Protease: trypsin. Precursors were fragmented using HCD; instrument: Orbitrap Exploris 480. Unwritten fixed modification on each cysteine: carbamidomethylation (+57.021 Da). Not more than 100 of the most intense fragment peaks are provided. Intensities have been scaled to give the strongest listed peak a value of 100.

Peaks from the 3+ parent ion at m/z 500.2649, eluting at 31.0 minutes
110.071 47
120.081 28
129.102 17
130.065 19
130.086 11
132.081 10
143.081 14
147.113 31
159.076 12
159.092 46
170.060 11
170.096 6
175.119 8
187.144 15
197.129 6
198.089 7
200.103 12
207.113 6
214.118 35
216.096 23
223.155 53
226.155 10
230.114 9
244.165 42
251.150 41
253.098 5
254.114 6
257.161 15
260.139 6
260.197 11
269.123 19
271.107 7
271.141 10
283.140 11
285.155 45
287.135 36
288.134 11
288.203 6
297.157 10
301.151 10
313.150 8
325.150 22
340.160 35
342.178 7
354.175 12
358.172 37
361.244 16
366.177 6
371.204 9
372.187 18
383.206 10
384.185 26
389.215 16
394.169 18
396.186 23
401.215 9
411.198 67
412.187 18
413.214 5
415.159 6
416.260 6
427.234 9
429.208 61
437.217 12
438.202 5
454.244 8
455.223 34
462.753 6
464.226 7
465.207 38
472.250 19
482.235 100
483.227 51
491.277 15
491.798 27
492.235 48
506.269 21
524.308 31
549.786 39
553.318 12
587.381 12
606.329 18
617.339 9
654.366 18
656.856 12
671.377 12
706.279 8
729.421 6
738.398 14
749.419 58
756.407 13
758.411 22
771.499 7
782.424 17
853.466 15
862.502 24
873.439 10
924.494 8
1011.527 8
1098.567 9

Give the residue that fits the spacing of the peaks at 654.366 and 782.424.
Observed difference: 128.058. Matching residue: glutamine (Q). Residue mass: 128.059.

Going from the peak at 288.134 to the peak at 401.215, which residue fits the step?
The match is leucine or isoleucine (L/I): gap 113.081, residue mass 113.084.

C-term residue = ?
R (arginine).

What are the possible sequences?
1. WTLSSAAQTHQLR - 0.99

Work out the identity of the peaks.
110.071,immonium H
159.092,immonium W
175.119,y1
260.139,a2
288.134,b2
288.203,y2
383.206,b3-H2O
401.215,b3
416.260,y3
427.234,y7++
454.244,y8-NH3++
462.753,y8++
506.269,y9++
549.786,y10++
553.318,y4
606.329,y11++
654.366,y5
656.856,y12++
782.424,y6
853.466,y7
924.494,y8
1011.527,y9
1098.567,y10
Likely interfering peptide: QDSFYTLK/2 at m/z 501.25, with y1 147.113, y2 260.197, y3 361.244, y4 524.308, y5 671.377, y6 758.411, y7 873.439